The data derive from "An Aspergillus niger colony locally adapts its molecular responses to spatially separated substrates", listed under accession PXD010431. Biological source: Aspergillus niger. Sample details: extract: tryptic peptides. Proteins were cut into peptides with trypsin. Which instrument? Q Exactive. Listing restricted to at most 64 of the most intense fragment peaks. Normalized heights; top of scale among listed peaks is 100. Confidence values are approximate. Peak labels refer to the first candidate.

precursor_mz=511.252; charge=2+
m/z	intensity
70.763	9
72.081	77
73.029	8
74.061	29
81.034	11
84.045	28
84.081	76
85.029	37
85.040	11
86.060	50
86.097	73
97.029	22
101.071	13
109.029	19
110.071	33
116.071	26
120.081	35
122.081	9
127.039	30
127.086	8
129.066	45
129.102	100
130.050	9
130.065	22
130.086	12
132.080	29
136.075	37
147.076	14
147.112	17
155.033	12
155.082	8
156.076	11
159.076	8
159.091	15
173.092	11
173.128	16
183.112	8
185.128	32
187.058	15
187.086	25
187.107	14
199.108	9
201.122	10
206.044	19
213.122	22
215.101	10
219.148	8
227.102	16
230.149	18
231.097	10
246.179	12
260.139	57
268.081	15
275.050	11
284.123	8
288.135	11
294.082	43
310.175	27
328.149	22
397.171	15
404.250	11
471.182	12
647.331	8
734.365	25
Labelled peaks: 147.112 is y1, 246.179 is y2, 404.250 is y4, 647.331 is y7, 734.365 is y8, 288.135 is b2, 129.102 is y1-H2O, 130.086 is y1-NH3, 74.061 is a1, 260.139 is a2, 72.081 is imm. V, 84.045 is imm. E-H2O, 84.081 is imm. K-NH3, 159.091 is imm. W
Proposed sequence: TWSGGEGTVK (confidence 75%); else none of these (confidence 25%)
Neutral mass: 1020.489 Da